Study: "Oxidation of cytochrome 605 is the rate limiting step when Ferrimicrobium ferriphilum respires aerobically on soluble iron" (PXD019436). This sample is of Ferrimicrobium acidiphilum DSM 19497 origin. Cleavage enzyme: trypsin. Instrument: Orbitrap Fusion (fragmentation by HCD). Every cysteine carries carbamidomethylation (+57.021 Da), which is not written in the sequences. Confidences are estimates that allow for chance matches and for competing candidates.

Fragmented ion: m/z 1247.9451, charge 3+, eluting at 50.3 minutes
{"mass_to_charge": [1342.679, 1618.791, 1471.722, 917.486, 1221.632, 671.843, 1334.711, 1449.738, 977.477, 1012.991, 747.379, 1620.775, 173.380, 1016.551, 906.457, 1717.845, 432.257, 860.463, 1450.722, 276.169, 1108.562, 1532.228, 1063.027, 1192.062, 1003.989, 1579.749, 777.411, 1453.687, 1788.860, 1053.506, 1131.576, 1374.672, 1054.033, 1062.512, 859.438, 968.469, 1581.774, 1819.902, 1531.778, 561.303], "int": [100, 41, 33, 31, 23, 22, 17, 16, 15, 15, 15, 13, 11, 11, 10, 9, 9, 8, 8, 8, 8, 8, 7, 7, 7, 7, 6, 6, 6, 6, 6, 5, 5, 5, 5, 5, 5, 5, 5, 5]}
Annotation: y2 = 276.169, y4 = 432.257, y5 = 561.303, y12 2+ = 671.843, y6 = 747.379, b6 = 777.411, y15 2+ = 859.438, y7 = 860.463, b7 = 906.457, y8 = 917.486, b16-H2O 2+ = 968.469, b16 2+ = 977.477, y17 2+ = 1003.989, b17 2+ = 1012.991, y9 = 1016.551, b18-H2O 2+ = 1053.506, b18 2+ = 1062.512, b9 = 1108.562, y10 = 1131.576, b20-NH3 2+ = 1192.062, b10 = 1221.632, b11 = 1334.711, y12 = 1342.679, b12 = 1449.738, y13-H2O = 1453.687, y13 = 1471.722, y14 = 1618.791, y15 = 1717.845, y16 = 1788.860
Candidate peptides:
1. RLFNM[Oxidation]VETTILDGTQW[Dioxidation]AVFEPNDVGLWEGVTR [0.85]
Mods: oxidation on M5 and dioxidation on W16
Elemental formula: C167H253N43O53S
Precursor mass error: -0.3 ppm
Share of listed intensity explained: 85%
Protein match: Phage tail sheath protein (FEAC_28460, A0A0D8FR14)
Precursor neutral mass: 3740.813 Da